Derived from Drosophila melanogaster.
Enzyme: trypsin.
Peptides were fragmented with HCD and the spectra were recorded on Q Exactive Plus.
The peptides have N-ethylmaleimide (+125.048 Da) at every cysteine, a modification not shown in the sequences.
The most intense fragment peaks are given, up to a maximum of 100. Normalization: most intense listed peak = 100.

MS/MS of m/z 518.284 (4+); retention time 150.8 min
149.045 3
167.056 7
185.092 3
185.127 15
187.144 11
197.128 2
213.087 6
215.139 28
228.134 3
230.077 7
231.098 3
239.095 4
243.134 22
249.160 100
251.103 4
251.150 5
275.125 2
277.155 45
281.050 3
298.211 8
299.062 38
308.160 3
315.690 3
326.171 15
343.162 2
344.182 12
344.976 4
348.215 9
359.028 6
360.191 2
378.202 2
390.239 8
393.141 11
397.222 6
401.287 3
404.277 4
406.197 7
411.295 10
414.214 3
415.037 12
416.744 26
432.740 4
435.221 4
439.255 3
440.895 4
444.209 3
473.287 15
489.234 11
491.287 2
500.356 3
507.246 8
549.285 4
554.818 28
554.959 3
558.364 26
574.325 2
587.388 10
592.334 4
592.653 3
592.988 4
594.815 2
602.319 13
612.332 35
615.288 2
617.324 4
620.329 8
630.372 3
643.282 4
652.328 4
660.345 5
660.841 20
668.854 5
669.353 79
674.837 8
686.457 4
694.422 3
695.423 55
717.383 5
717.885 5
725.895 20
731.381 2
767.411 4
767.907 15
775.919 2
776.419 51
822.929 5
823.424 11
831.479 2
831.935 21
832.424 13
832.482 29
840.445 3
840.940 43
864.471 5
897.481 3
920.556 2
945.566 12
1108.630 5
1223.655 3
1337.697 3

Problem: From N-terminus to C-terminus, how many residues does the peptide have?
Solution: Number of residues: 16.

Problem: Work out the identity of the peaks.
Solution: y1 185.127 | y2 298.211 | y3 411.295 | y4 558.364 | y5 695.423 | y5++ 348.215 | y6 832.482 | y6++ 416.744 | y7 945.566 | y7++ 473.287 | y8 1108.630 | y8++ 554.818 | y9 1223.655 | y9++ 612.332 | y10 1337.697 | y10++ 669.353 | y11++ 725.895 | y12++ 776.419 | y13++ 840.940 | y14++ 897.481 | b2 277.155 | b3 390.239 | b5 620.329 | y10-H2O++ 660.345 | y10-NH3++ 660.841 | y11-NH3++ 717.383 | y12-H2O++ 767.411 | y12-NH3++ 767.907 | y13-H2O++ 831.935 | y13-NH3++ 832.424 | b5-H2O 602.319 | a2 249.160 | a5 592.334 | int TL-CO 187.144 | int TL-H2O 197.128 | int ET-H2O 213.087 | int TL 215.139 | int LN 228.134 | int ND 230.077 | int ET 231.098 | int IE 243.134 | int LH 251.150 | int HH 275.125 | int IET-H2O 326.171 | int LND 343.162 | int IET 344.182 | int NDY 393.141 | int YIE 406.197 | int YLH 414.214 | int TLND 444.209 | int YIET 507.246 | y11-NH3++ isotope 717.885

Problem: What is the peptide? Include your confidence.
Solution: IYIETLNDYLHHFILR[Label:13C(6)15N(4)] (prob. 99%)

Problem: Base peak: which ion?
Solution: What appears at m/z 249.160 is a2, namely the first 2 residues (IY), charge 1+, minus CO.

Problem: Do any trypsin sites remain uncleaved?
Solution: No.